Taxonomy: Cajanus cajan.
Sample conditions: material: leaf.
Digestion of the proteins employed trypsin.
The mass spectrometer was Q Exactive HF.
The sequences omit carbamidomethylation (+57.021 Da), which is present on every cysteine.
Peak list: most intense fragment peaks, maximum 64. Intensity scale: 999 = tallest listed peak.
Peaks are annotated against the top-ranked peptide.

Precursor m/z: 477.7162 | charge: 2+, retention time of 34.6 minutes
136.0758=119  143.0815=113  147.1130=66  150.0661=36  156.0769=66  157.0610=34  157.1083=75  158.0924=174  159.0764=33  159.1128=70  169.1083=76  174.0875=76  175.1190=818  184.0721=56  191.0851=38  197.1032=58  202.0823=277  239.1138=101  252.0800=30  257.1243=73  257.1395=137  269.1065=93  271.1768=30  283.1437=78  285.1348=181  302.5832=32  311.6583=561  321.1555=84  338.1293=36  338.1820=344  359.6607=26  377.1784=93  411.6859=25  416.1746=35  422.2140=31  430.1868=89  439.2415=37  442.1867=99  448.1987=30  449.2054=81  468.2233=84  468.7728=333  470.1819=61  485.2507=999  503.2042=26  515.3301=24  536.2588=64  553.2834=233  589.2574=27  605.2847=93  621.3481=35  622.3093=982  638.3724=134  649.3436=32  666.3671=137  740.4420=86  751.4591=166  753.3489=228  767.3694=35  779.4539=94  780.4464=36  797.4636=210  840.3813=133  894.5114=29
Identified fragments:
136.0758  imm Y
157.1083  y1-H2O
158.0924  y1-NH3
174.0875  a3
175.1190  y1
184.0721  b3-H2O
202.0823  b3
257.1395  internal HF-CO
269.1065  internal MH
285.1348  internal HF
311.6583  y4^2+
321.1555  y2-NH3
338.1820  y2
377.1784  y5^2+
411.6859  y6-H2O^2+
416.1746  internal MHF
442.1867  a5
448.1987  internal HFY
449.2054  y7^2+
468.2233  y3-NH3
470.1819  b5
485.2507  y3
503.2042  internal SMHF
605.2847  y4-NH3
622.3093  y4
753.3489  y5
840.3813  y6
Putative peptide: GGSMHFYR
Estimated confidence: 99%
Lower-ranked matches: none
Mods: none
Chemical formula: C42H59N13O11S
Mass error: +0.1 ppm
Share of listed intensity explained: 68%
Backbone bonds with an ion: 7 of 7
Organism: Cajanus cajan
Residues the ladder does not order: none